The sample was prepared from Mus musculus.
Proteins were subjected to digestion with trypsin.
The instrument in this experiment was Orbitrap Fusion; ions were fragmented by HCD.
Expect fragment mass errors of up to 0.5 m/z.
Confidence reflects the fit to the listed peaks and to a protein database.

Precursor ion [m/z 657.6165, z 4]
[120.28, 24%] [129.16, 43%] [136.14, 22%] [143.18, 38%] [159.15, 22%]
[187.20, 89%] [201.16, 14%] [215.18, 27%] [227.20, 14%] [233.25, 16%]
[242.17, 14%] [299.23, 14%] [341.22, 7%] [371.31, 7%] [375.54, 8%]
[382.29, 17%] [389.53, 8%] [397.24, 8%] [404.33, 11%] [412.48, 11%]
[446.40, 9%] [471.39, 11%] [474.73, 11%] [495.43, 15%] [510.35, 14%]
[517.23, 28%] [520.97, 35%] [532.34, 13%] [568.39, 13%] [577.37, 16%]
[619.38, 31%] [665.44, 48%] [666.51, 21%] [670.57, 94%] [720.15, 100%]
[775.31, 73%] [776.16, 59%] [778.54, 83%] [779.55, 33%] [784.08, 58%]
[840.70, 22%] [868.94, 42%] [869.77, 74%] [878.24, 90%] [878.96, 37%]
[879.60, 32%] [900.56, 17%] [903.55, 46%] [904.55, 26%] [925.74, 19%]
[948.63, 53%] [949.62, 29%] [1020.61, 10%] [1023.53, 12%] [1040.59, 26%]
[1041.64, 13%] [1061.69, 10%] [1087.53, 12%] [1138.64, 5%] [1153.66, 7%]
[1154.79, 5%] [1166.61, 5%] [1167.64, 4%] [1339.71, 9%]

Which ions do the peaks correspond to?
404.33	y3
532.34	y4
619.38	y5
903.55	y8
1040.59	y9
520.97	y9^2
1153.66	y10
577.37	y10^2
1339.71	y12
670.57	y12^2
720.15	y13^2
784.08	y14^2
840.70	y15^2
868.94	y16^2
925.74	y17^2
382.29	b3
495.43	b4
665.44	b6
778.54	b7
446.40	b8^2
1061.69	b10
1023.53	y9-NH3
948.63	b9 or b18^2
666.51	b6 M+1
779.55	b7 M+1
904.55	y8 M+1
1041.64	y9 M+1
1154.79	y10 M+1

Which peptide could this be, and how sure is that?
MHILLGLLGLQVGELHGNLSQTQR
Reliability: 0.99

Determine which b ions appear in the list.
b3, b4, b6, b7, b8 and b10.

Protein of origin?
Probable ATP-dependent RNA helicase DDX27 (Ddx27, Q921N6), residues 445 to 468.